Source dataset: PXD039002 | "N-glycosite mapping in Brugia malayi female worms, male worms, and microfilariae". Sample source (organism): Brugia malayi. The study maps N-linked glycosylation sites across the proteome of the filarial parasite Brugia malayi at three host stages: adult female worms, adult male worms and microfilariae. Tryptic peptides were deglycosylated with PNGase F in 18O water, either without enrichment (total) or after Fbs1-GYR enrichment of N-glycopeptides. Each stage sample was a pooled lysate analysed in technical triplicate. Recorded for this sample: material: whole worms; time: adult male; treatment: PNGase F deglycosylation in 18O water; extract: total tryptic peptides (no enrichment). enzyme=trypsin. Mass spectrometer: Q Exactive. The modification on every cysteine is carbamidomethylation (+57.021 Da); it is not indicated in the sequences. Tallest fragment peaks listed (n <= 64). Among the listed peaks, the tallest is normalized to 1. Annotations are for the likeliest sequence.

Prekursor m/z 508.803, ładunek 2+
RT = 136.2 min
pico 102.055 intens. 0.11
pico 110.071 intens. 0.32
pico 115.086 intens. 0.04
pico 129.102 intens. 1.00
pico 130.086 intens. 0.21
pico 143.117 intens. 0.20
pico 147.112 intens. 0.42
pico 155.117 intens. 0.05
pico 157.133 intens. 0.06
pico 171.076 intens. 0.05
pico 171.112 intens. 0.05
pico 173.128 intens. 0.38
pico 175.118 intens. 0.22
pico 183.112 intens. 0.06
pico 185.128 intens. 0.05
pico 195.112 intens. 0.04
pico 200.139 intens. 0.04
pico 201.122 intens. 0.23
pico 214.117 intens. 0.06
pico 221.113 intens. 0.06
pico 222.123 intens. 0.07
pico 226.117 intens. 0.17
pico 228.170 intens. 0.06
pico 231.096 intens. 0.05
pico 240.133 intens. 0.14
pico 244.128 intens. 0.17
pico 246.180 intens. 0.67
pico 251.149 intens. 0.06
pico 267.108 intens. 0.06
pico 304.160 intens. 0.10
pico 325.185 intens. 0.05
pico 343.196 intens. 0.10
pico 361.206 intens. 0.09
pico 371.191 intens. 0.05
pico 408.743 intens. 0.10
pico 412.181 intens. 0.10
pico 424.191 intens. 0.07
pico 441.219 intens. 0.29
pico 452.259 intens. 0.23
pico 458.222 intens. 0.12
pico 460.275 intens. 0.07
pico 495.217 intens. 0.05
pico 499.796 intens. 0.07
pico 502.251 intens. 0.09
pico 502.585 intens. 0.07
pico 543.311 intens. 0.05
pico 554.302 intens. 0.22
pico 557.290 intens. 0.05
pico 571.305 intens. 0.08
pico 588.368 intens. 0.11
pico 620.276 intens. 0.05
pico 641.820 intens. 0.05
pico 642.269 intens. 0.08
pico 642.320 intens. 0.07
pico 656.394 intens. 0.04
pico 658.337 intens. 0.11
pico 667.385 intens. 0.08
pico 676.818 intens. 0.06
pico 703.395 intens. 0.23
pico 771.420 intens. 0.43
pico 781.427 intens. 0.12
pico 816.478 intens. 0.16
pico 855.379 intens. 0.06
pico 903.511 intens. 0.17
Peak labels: 147.11 (y1 +K), 246.18 (y2 +V), 361.21 (y3 +D), 460.28 (y4 +V), 588.37 (y5 +K), 703.40 (y6 +D), 816.48 (y7 +I), 408.74 (y7++), 903.51 (y8 +S), 452.26 (y8++), 201.12 (b2 +LS), 656.39 (b6), 771.42 (b7 +D), 129.10 (y1-H2O), 130.09 (y1-NH3), 228.17 (y2-H2O), 343.20 (y3-H2O), 183.11 (b2-H2O), 173.13 (a2), 499.80 (p-H2O++), 244.13 (internal DK), 458.22 (internal DKVD)
ID: LSIDKVDVK
Confidence: 0.99
Cleavages seen: 8 of 8
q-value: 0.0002
From protein: Phosphoglycerate kinase (bma-pgk-1, A0A0H5S3P5)
Location: 6-14
Precursor neutral mass: 1015.591 Da
Order taken from the database: none